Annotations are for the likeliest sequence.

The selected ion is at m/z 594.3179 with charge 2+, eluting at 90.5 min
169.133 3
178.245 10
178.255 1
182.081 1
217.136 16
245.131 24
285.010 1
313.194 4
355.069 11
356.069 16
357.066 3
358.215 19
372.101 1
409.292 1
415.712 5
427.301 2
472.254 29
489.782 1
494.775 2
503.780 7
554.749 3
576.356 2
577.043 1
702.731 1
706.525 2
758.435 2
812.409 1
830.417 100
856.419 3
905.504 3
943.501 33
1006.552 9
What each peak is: 182.081 [y1] | 217.136 [a2] | 245.131 [b2] | 358.215 [b3] | 415.712 [y6^2] | 472.254 [y7^2] | 494.775 [b8-18^2] | 503.780 [b8^2] | 758.435 [b6] | 812.409 [y6-18] | 830.417 [y6] | 905.504 [b7] | 943.501 [y7] | 1006.552 [b8]
Candidates, best first:
* IMLPFRFTY (99%)
Modified residues: none
Chemical formula: C59H86N12O12S
Monoisotopic mass: 1186.6209 Da
Error: +0.3 ppm
Organism: Homo sapiens
Stretches of unproven order: I1-M2, P4-R6

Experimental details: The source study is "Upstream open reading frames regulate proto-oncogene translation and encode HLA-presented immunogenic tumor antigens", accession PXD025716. Species sampled: Homo sapiens. Immunopeptidome study searching for HLA class I ligands derived from upstream open reading frames (uORFs) in malignant and benign tissues to find tumor-associated antigens. This deposit holds only benign CD34-enriched hematopoietic progenitor cells from five donors, each measured in 3 to 5 technical replicate injections. Conditions of this sample: material: CD34-enriched hematopoietic progenitor cells from mobilized blood; clinical group: benign (no hematological malignancy); extract: HLA class I peptides (W6/32 immunoaffinity); method: nano-LC-MS/MS, Orbitrap Fusion Lumos, CID, positive. Take into account that no protease digestion was applied to these peptides. The peptide ions were fragmented by CID.